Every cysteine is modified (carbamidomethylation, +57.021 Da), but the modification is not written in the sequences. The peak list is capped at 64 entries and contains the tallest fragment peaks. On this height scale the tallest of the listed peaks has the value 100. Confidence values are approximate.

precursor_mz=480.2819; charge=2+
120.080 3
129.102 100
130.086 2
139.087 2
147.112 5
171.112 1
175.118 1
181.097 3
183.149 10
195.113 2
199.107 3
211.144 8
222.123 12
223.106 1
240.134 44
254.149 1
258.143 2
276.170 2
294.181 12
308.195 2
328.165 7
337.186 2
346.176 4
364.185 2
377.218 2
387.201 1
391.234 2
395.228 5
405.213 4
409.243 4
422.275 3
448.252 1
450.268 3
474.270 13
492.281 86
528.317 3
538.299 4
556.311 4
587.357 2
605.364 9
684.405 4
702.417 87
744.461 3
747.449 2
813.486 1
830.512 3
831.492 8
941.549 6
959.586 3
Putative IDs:
  EKPLPTFK	0.99
Calculated mass: 958.5488 Da
Mass error: +0.5 ppm
Backbone bonds with an ion: 7 of 7
Measured neutral mass: 958.549 Da
Assignments: imm. F 120.080, y1-18 129.102, y1-17 130.086, y1 147.112, int(PT-28) 171.112, int(PT-18) 181.097, int(PL-28) 183.149, int(PT) 199.107, int(PL) 211.144, b2-18 240.134, b2 258.143, y2-18 276.170, y2 294.181, int(PLP) 308.195, int(PTF-18) 328.165, b3-18 337.186, int(PTF) 346.176, y3-18 377.218, y3 395.228, int(PLPT) 409.243, b4-18 450.268, y4-18 474.270, y4 492.281, int(PLPTF) 556.311, y5-18 587.357, y5 605.364, y6-18 684.405, y6 702.417, y7-17 813.486, y7 830.512

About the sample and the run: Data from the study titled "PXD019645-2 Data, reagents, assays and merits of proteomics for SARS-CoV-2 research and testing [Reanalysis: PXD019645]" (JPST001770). Protein cleavage by trypsin. For these measurements the instrument was Orbitrap Fusion Lumos.